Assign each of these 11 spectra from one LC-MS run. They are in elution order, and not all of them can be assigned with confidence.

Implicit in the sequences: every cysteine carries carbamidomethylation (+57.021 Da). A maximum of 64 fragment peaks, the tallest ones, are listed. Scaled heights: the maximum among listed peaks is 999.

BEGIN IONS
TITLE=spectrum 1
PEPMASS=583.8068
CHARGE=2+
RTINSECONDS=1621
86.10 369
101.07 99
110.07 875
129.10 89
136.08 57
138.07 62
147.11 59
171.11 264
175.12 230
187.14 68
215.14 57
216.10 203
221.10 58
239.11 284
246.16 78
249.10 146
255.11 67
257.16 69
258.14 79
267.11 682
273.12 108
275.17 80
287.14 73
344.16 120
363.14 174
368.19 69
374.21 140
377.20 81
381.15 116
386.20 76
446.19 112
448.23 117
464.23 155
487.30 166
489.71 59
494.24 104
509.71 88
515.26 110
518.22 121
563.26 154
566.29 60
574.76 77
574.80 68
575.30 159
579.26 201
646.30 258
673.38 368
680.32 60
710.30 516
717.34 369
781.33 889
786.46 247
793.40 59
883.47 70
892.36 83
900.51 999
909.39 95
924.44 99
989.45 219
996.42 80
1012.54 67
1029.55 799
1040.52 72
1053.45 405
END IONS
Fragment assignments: 86.10 [immonium L/I] | 101.07 [immonium Q] | 110.07 [immonium H] | 175.12 [y1] | 239.11 [a2] | 249.10 [b2-H2O] | 267.11 [b2] | 363.14 [b3-H2O] | 374.21 [y3] | 381.15 [b3] | 487.30 [y4] | 494.24 [b4] | 574.80 [precursor-H2O++] | 575.30 [precursor-NH3++] | 673.38 [y5] | 680.32 [b5] | 786.46 [y6] | 793.40 [b6] | 883.47 [y7-NH3] | 900.51 [y7] | 1029.55 [y8]
Matches: {"HENLWIAQR": "99%"}
Bonds covered: 7 of 8
Another precursor seems to contribute: IGSQAM[Oxidation]DAMAR (2+, m/z 583.77): 171.11 [b2] | 246.16 [y2] | 258.14 [b3] | 377.20 [y3] | 386.20 [b4] | 448.23 [y4] | 563.26 [y5] | 710.30 [y6] | 781.33 [y7] | 909.39 [y8] | 996.42 [y9] | 1053.45 [y10]

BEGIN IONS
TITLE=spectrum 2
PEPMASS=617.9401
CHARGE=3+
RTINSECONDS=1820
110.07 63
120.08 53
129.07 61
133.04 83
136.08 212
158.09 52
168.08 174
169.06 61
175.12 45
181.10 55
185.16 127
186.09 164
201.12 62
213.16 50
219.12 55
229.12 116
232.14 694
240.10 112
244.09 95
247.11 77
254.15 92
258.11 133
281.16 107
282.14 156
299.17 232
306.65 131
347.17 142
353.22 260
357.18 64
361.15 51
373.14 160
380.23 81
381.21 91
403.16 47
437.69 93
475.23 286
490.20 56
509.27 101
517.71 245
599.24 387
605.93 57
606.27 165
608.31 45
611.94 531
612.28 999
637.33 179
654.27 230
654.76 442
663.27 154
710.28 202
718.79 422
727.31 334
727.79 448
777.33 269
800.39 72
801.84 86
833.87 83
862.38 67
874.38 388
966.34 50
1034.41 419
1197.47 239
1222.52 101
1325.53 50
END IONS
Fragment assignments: 110.07 [immonium H] | 120.08 [immonium F] | 133.04 [immonium C(cam)] | 136.08 [immonium Y] | 158.09 [a2] | 168.08 [b2-H2O] | 169.06 [b2-NH3] | 175.12 [y1] | 185.16 [internal LV-CO] | 186.09 [b2] | 201.12 [internal VE-CO] | 213.16 [internal LV] | 229.12 [internal VE] | 232.14 [y2] | 240.10 [internal EQ-H2O] | 244.09 [internal QD] | 258.11 [internal EQ] | 281.16 [b3-H2O] | 282.14 [b3-NH3] | 299.17 [b3] | 306.65 [y5++] | 347.17 [y3] | 357.18 [internal VEQ] | 380.23 [b4-H2O] | 381.21 [b4-NH3] | 437.69 [y7++] | 475.23 [y4] | 509.27 [b5-H2O] | 517.71 [y8++] | 599.24 [y9++] | 611.94 [precursor-H2O+++] | 612.28 [precursor-H2O+++ isotope] | 637.33 [b6-H2O] | 654.27 [y10-H2O++] | 654.76 [y10-NH3++] | 663.27 [y10++] | 718.79 [y11-H2O++] | 727.31 [y6] | 727.79 [y11++] | 777.33 [y12++] | 800.39 [b7-H2O] | 801.84 [b13-H2O++] | 833.87 [y13++] | 862.38 [y14++] | 874.38 [y7] | 1034.41 [y8] | 1197.47 [y9] | 1222.52 [b10-H2O] | 1325.53 [y10]
Matches: {"QGLVEQYCFDHQDGR": "99%"}
Bonds covered: 14 of 14

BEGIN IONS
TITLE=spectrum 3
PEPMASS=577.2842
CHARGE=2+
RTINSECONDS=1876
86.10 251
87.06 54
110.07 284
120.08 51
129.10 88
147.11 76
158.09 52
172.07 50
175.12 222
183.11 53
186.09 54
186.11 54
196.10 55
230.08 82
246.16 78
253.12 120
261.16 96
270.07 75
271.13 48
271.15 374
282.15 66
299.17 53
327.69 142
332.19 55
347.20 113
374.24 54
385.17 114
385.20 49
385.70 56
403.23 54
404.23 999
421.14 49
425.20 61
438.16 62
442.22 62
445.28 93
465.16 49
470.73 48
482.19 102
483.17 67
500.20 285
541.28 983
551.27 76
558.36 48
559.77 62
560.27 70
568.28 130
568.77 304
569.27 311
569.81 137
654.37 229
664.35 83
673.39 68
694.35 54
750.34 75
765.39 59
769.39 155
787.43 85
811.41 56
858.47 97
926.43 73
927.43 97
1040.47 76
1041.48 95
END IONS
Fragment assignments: 86.10 [immonium L/I] | 87.06 [immonium N] | 120.08 [immonium F] | 129.10 [y1-H2O] | 147.11 [y1] | 332.19 [y3] | 403.23 [y4] | 568.28 [precursor-H2O++] | 568.77 [precursor-NH3++] | 569.27 [precursor-NH3++ isotope] | 664.35 [y6] | 811.41 [y7] | 926.43 [y8] | 1040.47 [y9] | 1041.48 [y9 isotope]
Matches: {"INDFNFAGQK": "90%"}
Bonds covered: 7 of 9

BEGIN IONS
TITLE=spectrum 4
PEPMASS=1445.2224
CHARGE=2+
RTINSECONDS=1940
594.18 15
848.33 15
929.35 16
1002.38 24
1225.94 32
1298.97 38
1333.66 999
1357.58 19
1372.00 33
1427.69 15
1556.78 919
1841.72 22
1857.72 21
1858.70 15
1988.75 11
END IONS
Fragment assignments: 1333.66 [y11] | 1556.78 [b13]
Matches: {"YPSVVHVRNM[Oxidation]SRNVTVENCYIHAK": "60%"}

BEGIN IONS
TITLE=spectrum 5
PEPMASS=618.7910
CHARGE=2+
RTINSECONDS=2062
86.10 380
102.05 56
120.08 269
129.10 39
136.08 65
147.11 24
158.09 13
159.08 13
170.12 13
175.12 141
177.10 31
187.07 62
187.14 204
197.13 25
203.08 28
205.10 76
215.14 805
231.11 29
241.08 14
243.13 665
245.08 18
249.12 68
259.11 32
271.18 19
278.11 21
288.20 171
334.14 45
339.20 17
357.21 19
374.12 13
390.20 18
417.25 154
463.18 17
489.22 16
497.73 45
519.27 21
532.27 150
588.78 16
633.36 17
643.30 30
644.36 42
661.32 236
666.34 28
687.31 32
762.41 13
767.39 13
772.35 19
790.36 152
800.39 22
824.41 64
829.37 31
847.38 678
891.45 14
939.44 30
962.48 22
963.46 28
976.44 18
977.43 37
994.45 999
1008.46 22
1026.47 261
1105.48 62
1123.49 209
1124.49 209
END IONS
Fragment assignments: 86.10 [immonium L/I] | 102.05 [immonium E] | 120.08 [immonium F] | 158.09 [y1-NH3] | 159.08 [internal GE-CO] | 175.12 [y1] | 177.10 [internal FG-CO] | 187.07 [internal GE] | 205.10 [internal FG] | 215.14 [a2] | 243.13 [b2] | 245.08 [internal ED] | 271.18 [y2-NH3] | 288.20 [y2] | 334.14 [internal EFG] | 374.12 [internal EED] | 390.20 [b3] | 417.25 [y3] | 463.18 [internal EFGE] | 497.73 [y8++] | 532.27 [y4] | 643.30 [y5-H2O] | 661.32 [y5] | 772.35 [y6-H2O] | 790.36 [y6] | 829.37 [y7-H2O] | 847.38 [y7] | 976.44 [y8-H2O] | 994.45 [y8] | 1105.48 [y9-H2O] | 1123.49 [y9] | 1124.49 [y9 isotope]
Matches: {"IEFGEEDELR": "99%"}
Bonds covered: 9 of 9

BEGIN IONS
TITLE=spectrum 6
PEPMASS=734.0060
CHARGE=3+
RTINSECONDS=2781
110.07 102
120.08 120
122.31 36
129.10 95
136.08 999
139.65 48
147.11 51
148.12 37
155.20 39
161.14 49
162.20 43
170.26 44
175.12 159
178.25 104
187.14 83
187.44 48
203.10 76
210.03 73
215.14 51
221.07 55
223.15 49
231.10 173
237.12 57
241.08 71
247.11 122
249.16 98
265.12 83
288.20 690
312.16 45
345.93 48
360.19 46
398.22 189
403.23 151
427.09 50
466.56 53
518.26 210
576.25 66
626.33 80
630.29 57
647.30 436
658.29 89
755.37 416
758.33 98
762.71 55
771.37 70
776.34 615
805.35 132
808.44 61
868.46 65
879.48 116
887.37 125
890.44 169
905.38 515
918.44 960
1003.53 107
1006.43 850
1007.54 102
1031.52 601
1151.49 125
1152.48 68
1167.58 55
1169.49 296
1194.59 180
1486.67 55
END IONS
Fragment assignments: 110.07 [immonium H] | 120.08 [immonium F] | 136.08 [immonium Y] | 175.12 [y1] | 203.10 [internal TE-CO] | 231.10 [internal TE] | 237.12 [internal YT-CO] | 247.11 [internal YT-H2O] | 265.12 [internal YT] | 288.20 [y2] | 398.22 [b3] | 403.23 [y3] | 518.26 [y4] | 576.25 [y9-H2O++] | 626.33 [b5] | 647.30 [y5] | 755.37 [b6] | 758.33 [y6-H2O] | 776.34 [y6] | 887.37 [y7-H2O] | 890.44 [a7] | 905.38 [y7] | 918.44 [b7] | 1003.53 [a8] | 1006.43 [y8] | 1031.52 [b8] | 1151.49 [y9-H2O] | 1152.48 [y9-NH3] | 1169.49 [y9] | 1194.59 [b9]
Matches: {"IFHLDEYLYTEEEDDLR": "99%"}
Bonds covered: 13 of 16

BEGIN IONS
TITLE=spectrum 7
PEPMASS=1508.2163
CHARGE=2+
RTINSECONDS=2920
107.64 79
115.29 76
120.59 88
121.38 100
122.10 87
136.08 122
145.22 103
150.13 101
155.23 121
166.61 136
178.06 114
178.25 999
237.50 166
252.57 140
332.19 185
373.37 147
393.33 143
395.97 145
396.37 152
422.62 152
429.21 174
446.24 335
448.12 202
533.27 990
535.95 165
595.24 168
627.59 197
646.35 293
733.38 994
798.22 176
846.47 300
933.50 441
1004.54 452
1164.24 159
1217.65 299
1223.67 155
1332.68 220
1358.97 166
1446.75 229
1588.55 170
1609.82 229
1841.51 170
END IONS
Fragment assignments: 136.08 [immonium Y] | 332.19 [y3] | 429.21 [y4-NH3] | 446.24 [y4] | 533.27 [y5] | 595.24 [b5] | 646.35 [y6] | 733.38 [y7] | 846.47 [y8] | 933.50 [y9] | 1004.54 [y10] | 1217.65 [y12] | 1332.68 [y13]
Matches: {"STYNENGIEVDNAYLDNVASLSISNQGK": "90%"}
Bonds covered: 11 of 27

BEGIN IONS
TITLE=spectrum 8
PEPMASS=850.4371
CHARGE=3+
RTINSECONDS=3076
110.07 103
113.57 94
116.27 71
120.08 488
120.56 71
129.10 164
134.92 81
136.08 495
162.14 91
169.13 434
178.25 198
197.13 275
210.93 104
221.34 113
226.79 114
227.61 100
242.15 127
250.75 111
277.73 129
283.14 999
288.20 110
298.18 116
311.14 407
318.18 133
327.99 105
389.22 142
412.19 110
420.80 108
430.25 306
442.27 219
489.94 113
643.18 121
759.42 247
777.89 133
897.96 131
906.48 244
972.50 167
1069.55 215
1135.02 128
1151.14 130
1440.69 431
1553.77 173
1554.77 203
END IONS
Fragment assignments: 120.08 [immonium F] | 129.10 [y1-H2O] | 136.08 [immonium Y] | 169.13 [internal PV-CO] | 197.13 [internal PV] | 242.15 [internal GLA] | 283.14 [a2] | 298.18 [internal TPV] | 311.14 [b2] | 318.18 [internal FGL] | 389.22 [internal FGLA] | 412.19 [b3] | 430.25 [y3] | 759.42 [y6] | 897.96 [y16++] | 906.48 [y7] | 1069.55 [y8] | 1440.69 [y12] | 1553.77 [y13] | 1554.77 [y13 isotope]
Matches: {"YFTPVFGLAIEGNAYFSNKPWK": "90%"}
Bonds covered: 9 of 21

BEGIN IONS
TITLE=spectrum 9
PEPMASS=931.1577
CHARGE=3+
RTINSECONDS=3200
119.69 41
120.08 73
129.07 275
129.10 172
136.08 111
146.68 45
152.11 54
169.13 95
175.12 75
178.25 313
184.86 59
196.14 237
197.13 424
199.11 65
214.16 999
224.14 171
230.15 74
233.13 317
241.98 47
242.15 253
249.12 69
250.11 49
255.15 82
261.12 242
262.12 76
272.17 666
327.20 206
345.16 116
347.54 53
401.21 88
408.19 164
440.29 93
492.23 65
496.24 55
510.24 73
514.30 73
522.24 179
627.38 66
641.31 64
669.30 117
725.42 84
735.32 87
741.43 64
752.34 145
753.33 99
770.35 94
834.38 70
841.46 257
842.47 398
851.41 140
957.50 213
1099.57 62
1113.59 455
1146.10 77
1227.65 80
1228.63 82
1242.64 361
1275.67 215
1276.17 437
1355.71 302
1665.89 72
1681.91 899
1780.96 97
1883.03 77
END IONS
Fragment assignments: 120.08 [immonium F] | 136.08 [immonium Y] | 175.12 [y1] | 214.16 [a2] | 224.14 [b2-H2O] | 242.15 [b2] | 255.15 [y2-NH3] | 272.17 [y2] | 327.20 [internal PTK] | 408.19 [internal PYF] | 440.29 [internal IPTK] | 510.24 [internal FNFT] | 522.24 [internal PYFN] | 669.30 [internal PYFNF] | 770.35 [internal PYFNFT] | 1099.57 [y10] | 1275.67 [y22++] | 1276.17 [y22++ isotope]
Matches: {"QIPYFNFTIPTKLEGVDTNILDPR": "90%"}
Bonds covered: 4 of 23

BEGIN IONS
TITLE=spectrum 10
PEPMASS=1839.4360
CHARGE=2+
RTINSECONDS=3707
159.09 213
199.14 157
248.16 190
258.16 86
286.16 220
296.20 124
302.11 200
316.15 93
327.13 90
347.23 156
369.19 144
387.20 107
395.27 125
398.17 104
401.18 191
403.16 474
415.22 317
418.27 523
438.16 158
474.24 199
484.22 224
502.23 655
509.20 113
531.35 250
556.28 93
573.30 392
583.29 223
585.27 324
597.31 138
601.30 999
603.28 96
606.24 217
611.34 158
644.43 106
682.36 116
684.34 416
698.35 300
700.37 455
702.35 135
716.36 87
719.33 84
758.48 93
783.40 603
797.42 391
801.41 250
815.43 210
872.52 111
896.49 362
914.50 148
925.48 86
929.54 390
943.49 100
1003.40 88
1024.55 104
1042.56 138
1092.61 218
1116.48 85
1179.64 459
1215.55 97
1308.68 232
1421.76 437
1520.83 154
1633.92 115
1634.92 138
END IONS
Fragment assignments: 159.09 [immonium W] | 199.14 [b2] | 248.16 [y2] | 258.16 [internal WV-CO] | 286.16 [internal WV] | 302.11 [internal DW] | 316.15 [internal VTD] | 327.13 [internal PND] | 347.23 [y3] | 369.19 [internal WVT-H2O] | 387.20 [internal WVT] | 398.17 [internal PNDA] | 401.18 [internal DWV] | 403.16 [internal TDW] | 415.22 [b4] | 418.27 [y4] | 502.23 [internal VTDW] | 531.35 [y5] | 573.30 [a5] | 583.29 [b5-H2O] | 601.30 [b5] | 606.24 [internal PETYD] | 644.43 [y6] | 682.36 [b6-H2O] | 700.37 [b6] | 719.33 [internal PETYDL] | 758.48 [y7] | 783.40 [b7-H2O] | 801.41 [b7] | 872.52 [y8] | 896.49 [b8-H2O] | 914.50 [b8] | 929.54 [y9] | 1024.55 [b9-H2O] | 1042.56 [b9] | 1092.61 [y10] | 1179.64 [y11] | 1308.68 [y12] | 1421.76 [y13] | 1520.83 [y14] | 1633.92 [y15] | 1634.92 [y15 isotope]
Matches: {"VVTDWVTIQPNDAPETYDLVLESYGNNLIAVTK": "99%"}
Bonds covered: 21 of 32

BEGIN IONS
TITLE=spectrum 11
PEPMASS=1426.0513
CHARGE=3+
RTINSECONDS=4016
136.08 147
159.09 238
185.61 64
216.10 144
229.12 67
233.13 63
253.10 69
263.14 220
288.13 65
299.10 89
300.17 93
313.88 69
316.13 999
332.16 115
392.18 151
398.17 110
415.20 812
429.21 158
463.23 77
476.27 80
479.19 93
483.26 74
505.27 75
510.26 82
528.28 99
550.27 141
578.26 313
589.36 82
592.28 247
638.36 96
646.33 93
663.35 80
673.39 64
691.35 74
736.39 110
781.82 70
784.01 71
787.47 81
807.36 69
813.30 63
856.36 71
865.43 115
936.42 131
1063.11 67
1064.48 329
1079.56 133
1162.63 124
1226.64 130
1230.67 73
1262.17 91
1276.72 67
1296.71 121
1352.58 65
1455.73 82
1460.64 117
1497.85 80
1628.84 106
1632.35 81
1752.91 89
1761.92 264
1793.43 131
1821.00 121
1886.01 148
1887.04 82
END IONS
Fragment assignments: 136.08 [immonium Y] | 159.09 [immonium W] | 229.12 [internal EV] | 263.14 [internal VY] | 288.13 [a2] | 316.13 [b2] | 332.16 [internal PYA] | 392.18 [internal EVY] | 415.20 [b3] | 476.27 [y4] | 505.27 [internal EVYI] | 510.26 [internal PSPDI] | 550.27 [a4] | 578.26 [b4] | 589.36 [y5] | 638.36 [internal PSPDIK] | 663.35 [a5] | 691.35 [b5] | 736.39 [y6] | 865.43 [y7] | 1079.56 [y9] | 1162.63 [y10-CH4SO] | 1226.64 [y10] | 1793.43 [y32++] | 1821.00 [y16-CH4SO]
Matches: {"WEVYIPYAAGYNAQQPSPDIKPFSTLIFTIEM[Oxidation]LSIEK": "90%"}
Bonds covered: 10 of 36

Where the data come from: Derived from Prevotella intermedia ATCC 25611 = DSM 20706. The sample: strain: ATCC 25611. Digestion protease: trypsin. Measured on Orbitrap Fusion Lumos.